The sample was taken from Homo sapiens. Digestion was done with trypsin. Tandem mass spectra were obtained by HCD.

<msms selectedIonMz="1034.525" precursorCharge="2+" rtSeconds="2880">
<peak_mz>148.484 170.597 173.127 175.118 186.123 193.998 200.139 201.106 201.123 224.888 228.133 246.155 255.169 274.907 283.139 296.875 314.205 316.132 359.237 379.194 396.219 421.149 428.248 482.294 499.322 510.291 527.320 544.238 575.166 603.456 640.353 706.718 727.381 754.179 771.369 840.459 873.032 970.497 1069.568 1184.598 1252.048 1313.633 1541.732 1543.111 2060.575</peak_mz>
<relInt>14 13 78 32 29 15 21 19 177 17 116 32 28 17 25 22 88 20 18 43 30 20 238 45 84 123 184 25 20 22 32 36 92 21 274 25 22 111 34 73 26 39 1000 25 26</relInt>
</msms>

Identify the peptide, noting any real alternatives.
1) SLLNVPM[+15.9949]EDVNLSSGHIAR (95%)

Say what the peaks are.
a2 at 173.13, y1 at 175.12, int. LN-CO at 200.14, b2 at 201.12, int. LN at 228.13, y2 at 246.16, b3 at 314.21, y3 at 359.24, b4 at 428.25, a5 at 499.32, b5-NH3 at 510.29, b5 at 527.32, y6 at 640.35, y7 at 727.38, y14^2 at 771.37, y8 at 840.46, y14 at 1541.73

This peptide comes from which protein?
MORC family CW-type zinc finger protein 1 (MORC1, Q86VD1), residues 775 to 793.

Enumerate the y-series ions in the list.
y1, y2, y3, y6, y7, y8 and y14.

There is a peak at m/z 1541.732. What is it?
m/z 1541.732 represents y14, namely the last 14 residues (PMEDVNLSSGHIAR), charge 1+.